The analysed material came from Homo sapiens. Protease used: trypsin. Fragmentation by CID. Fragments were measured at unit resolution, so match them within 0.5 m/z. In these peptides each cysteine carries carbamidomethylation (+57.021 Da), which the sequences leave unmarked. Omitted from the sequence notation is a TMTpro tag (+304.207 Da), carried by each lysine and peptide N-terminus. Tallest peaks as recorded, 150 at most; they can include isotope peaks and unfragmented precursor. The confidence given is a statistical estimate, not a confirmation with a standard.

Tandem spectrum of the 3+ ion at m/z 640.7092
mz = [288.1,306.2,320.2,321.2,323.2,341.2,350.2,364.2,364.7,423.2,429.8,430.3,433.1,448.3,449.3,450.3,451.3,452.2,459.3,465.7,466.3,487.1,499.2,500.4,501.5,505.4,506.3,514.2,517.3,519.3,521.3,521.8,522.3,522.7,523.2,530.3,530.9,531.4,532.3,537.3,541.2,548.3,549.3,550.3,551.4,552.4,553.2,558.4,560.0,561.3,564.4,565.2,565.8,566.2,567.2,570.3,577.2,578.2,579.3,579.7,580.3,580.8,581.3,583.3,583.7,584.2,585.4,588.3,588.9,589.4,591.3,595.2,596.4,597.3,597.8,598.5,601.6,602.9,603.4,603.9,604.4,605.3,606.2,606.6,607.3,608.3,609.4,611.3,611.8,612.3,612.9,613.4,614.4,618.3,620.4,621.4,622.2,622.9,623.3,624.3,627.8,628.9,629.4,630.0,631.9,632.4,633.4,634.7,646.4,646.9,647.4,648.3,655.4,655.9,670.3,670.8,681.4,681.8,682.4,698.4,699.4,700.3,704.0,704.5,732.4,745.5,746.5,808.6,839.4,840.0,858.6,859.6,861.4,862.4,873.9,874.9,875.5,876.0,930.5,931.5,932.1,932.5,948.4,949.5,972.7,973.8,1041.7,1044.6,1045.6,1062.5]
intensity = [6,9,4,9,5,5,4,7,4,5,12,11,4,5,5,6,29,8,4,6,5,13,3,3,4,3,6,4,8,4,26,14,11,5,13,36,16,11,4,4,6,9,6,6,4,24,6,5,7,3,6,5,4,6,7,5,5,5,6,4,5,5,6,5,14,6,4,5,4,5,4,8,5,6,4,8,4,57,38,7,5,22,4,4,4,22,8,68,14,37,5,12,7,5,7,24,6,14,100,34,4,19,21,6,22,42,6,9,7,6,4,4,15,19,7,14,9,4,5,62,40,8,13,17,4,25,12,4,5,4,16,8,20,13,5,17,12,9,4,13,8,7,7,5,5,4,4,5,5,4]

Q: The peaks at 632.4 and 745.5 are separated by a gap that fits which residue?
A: A residue mass of 113.1, that of leucine or isoleucine (L/I), matches the observed gap of 113.1.

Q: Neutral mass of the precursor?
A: It is 1919.106 Da, since (m/z − 1.00728) × 3 gives that value.

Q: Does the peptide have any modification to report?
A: The answer is no.

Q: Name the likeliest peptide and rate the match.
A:
- LLTLLNSYSPPELR (99%)

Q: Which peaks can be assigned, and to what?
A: 306.2 -> y5^2, 521.3 -> b7-H2O^2, 530.3 -> b7^2, 602.9 -> b8-H2O^2, 611.3 -> y5, 611.8 -> b8^2, 632.4 -> b3, 633.4 -> b3+i, 655.4 -> b9^2, 698.4 -> y6, 704.0 -> b10^2, 745.5 -> b4, 746.5 -> b4+i, 858.6 -> b5, 859.6 -> b5+i, 861.4 -> y7, 862.4 -> y7+i, 931.5 -> y8-NH3, 948.4 -> y8, 949.5 -> y8+i, 972.7 -> b6, 973.8 -> b6+i, 1062.5 -> y9